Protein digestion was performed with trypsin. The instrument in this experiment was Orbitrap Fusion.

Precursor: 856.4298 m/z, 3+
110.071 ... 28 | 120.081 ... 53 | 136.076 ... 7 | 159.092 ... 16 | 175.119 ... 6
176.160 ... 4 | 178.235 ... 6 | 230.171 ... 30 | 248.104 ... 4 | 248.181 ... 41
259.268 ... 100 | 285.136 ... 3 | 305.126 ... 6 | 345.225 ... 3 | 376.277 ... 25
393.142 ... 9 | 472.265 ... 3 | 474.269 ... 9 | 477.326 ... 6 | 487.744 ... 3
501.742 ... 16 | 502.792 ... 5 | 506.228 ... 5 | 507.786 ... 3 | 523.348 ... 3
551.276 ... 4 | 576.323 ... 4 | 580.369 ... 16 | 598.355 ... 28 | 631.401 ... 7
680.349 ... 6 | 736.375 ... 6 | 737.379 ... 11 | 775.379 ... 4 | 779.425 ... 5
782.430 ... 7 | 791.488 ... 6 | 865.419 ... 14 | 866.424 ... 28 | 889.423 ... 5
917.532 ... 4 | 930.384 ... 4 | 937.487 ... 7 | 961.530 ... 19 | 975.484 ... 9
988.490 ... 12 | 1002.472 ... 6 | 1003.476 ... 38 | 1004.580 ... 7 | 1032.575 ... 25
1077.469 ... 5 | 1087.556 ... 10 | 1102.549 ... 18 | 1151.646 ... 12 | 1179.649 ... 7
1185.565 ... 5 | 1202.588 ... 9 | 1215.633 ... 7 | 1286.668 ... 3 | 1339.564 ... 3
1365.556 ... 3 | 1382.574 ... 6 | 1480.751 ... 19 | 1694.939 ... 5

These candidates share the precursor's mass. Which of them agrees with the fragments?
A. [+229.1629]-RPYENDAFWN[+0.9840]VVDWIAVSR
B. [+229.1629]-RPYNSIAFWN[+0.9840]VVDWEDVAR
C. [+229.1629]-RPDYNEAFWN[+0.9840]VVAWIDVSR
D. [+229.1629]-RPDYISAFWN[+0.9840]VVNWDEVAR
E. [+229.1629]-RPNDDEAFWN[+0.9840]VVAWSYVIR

D fits best. Ion types: b and y; matched: 1 for A, 3 for B, 2 for C, 13 for D and 1 for E.

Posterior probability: 0.99
Assigned peaks: imm. F at 120.081, tag ion at 230.171, b3 at 598.355, b7 at 1032.575, b10 at 1480.751, b6 at 961.530, imm. W at 159.092, y8 at 988.490, a8 at 1151.646, y9 at 1087.556, y4 at 474.269, y10 at 1202.588, b8 at 1179.649, imm. Y at 136.076, a7 at 1004.580, y1 at 175.119, y7 at 889.423, y10-NH3 at 1185.565, y6 at 775.379, b7-H2O 2+ at 507.786, y3 at 345.225, b6-H2O 2+ at 472.265